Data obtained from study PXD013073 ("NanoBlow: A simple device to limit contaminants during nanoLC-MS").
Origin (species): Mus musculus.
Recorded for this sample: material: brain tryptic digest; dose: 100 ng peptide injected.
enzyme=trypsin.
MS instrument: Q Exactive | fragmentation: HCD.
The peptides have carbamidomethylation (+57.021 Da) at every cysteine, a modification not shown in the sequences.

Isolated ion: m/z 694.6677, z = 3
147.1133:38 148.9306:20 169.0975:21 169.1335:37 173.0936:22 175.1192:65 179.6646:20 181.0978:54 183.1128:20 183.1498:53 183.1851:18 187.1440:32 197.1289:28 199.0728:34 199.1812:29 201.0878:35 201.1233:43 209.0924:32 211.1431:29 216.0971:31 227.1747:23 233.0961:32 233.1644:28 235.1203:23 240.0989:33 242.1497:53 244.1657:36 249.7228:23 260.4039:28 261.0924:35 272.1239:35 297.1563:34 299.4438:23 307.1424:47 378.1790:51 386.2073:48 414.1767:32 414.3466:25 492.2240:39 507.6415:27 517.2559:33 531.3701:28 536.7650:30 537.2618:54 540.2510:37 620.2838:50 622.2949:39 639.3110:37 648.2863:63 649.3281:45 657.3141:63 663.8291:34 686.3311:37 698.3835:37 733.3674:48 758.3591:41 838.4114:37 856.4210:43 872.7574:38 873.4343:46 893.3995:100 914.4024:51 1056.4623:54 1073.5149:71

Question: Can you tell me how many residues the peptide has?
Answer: Residues: 18.

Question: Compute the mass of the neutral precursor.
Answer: The neutral mass is 2080.981 Da, from (m/z − 1.00728) × 3.

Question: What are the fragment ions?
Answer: 147.1133 -> y1 +K, 307.1424 -> y2 +C, 378.1790 -> y3 +A, 492.2240 -> y4 +N, 620.2838 -> y5 +Q, 733.3674 -> y6 +I, 893.3995 -> y7 +C, 1056.4623 -> y8 +Y, 386.2073 -> b4, 648.2863 -> y10-NH3++, 169.0975 -> b2-H2O, 297.1563 -> b3-H2O, 639.3110 -> b7-H2O, 272.1239 -> internal AAE

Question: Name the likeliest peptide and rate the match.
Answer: VSQAAAELQQYCIQNACK
How sure: high, 99%

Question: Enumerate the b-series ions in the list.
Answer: b4.

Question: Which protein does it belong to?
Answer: Guanine nucleotide-binding protein G(I)/G(S)/G(O) subunit gamma-10 (Gng10, Q9CXP8), residues 28 to 45.

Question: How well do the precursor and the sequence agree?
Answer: Theory gives m/z 694.6629; the error is then +6.8 ppm.

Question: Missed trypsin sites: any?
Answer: There are none.